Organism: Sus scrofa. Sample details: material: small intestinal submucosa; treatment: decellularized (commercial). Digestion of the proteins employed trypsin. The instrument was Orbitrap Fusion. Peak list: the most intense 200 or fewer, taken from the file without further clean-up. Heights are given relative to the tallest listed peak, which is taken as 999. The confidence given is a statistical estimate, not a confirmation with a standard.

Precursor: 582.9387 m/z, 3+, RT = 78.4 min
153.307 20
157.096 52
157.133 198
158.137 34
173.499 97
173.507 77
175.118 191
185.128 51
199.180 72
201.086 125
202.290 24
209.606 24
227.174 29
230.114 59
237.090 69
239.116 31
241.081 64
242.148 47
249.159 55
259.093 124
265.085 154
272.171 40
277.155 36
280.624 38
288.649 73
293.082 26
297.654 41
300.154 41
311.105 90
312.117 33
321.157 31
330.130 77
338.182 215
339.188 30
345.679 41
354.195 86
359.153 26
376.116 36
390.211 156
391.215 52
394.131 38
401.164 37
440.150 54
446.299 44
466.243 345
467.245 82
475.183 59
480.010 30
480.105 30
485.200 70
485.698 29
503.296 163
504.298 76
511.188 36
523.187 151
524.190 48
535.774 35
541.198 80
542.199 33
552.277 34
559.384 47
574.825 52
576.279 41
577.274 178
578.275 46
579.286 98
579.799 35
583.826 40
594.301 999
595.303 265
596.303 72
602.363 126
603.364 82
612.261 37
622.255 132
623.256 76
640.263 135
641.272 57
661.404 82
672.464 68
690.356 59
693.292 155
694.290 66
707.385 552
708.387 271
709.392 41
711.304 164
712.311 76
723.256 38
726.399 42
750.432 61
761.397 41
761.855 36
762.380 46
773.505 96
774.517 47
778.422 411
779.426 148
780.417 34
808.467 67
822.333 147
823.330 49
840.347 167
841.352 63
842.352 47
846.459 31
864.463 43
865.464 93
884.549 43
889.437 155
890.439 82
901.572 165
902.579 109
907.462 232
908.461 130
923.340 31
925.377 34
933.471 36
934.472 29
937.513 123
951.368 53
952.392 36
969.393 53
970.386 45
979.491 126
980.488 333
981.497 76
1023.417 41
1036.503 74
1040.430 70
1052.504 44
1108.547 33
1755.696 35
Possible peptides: {"FM[Dioxidation]ETVAEEALQQYR": 0.85}
Chemical formula: C75H115N19O27S
Calculated mass: 1745.7931 Da
Explained intensity: 62%
Neutral mass: 1745.794 Da
Assigned peaks:
m/z 175.118: y1
m/z 338.182: y2
m/z 466.243: y3
m/z 594.301: y4
m/z 297.654: y4^2
m/z 707.385: y5
m/z 354.195: y5^2
m/z 778.422: y6
m/z 907.462: y7
m/z 1036.503: y8
m/z 311.105: b2
m/z 440.150: b3
m/z 541.198: b4
m/z 640.263: b5
m/z 711.304: b6
m/z 840.347: b7
m/z 969.393: b8
m/z 1040.430: b9
m/z 321.157: y2-17
m/z 577.274: y4-17
m/z 690.356: y5-17
m/z 345.679: y5-17^2
m/z 761.397: y6-17
m/z 523.187: b4-18
m/z 622.255: b5-18
m/z 693.292: b6-18
m/z 822.333: b7-18
m/z 951.368: b8-18
m/z 157.133: int. AL-28
m/z 185.128: int. AL
m/z 201.086: int. AE
m/z 241.081: int. EE-18
m/z 242.148: int. LQ
m/z 259.093: int. EE
m/z 265.085: int. M[Dioxidation]E-28
m/z 293.082: int. M[Dioxidation]E
m/z 300.154: int. VAE
m/z 330.130: int. AEE
m/z 376.116: int. M[Dioxidation]ET-18
m/z 394.131: int. M[Dioxidation]ET
m/z 158.137: int. AL-28 M+1
m/z 339.188: y2 M+1
m/z 467.245: y3 M+1
m/z 524.190: b4-18 M+1
m/z 542.199: b4 M+1
m/z 578.275: y4-17 M+1
m/z 595.303: y4 M+1
m/z 596.303: y4 M+2
m/z 623.256: b5-18 M+1
m/z 641.272: b5 M+1
m/z 694.290: b6-18 M+1
m/z 708.387: y5 M+1
m/z 709.392: y5 M+2
m/z 712.311: b6 M+1
m/z 779.426: y6 M+1
m/z 823.330: b7-18 M+1
m/z 841.352: b7 M+1
m/z 842.352: b7 M+2
m/z 908.461: y7 M+1